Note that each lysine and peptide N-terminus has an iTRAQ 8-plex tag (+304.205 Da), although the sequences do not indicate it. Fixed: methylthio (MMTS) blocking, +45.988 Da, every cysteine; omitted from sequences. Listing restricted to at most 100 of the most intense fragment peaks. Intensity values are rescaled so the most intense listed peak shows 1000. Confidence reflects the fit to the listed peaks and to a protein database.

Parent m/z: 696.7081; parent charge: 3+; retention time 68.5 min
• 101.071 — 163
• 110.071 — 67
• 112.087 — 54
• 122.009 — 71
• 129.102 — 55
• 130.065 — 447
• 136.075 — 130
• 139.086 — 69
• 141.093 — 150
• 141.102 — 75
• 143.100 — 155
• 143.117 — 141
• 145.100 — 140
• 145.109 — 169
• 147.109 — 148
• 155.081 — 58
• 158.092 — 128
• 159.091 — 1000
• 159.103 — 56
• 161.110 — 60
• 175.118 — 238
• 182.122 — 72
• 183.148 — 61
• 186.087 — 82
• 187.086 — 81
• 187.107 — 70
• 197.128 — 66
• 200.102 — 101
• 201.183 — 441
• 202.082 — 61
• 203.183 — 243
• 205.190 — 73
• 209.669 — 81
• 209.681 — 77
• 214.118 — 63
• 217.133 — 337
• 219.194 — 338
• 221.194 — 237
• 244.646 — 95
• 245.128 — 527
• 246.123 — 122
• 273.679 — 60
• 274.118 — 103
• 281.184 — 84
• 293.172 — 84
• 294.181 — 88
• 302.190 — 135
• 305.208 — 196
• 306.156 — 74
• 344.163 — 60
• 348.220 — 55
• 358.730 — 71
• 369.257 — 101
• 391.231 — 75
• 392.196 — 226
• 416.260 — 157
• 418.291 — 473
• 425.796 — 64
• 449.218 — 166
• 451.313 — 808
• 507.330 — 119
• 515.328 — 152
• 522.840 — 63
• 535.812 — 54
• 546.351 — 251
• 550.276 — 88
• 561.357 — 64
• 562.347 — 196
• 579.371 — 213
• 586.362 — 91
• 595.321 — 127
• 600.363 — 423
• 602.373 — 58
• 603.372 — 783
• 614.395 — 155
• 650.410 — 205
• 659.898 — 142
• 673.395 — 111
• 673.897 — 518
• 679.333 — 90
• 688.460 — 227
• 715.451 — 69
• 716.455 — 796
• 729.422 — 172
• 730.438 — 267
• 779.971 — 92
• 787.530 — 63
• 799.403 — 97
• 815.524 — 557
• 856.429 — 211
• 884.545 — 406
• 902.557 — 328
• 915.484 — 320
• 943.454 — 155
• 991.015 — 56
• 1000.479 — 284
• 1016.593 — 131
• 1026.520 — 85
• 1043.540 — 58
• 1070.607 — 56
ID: LQGIVSWGSGCAQK
Confidence: secure
Precursor mass error: -4.4 ppm
Bonds covered: 13 of 13
Species: Bos taurus
Measured neutral mass: 2087.102 Da
Annotation:
- 101.071: imm Q
- 159.091: imm W
- 202.082: int(GSG)
- 305.208: whole tag
- 418.291: b1
- 451.313: y1
- 546.351: b2
- 562.347: y2-NH3
- 579.371: y2
- 603.372: b3
- 650.410: y3
- 688.460: a4
- 716.455: b4
- 787.530: a5
- 799.403: y4
- 815.524: b5
- 856.429: y5
- 884.545: b6-H2O
- 902.557: b6
- 943.454: y6
- 1000.479: y7

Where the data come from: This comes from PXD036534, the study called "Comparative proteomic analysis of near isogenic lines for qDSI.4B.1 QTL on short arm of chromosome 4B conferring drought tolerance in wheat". Organism of origin: Triticum aestivum. Recorded for this sample: strain: near-isogenic line pair qDSI.4B.1-8; material: flag leaf; time: 7 days after anthesis; fraction: 8. Protease for the digest: trypsin. Data were collected on Q Exactive HF.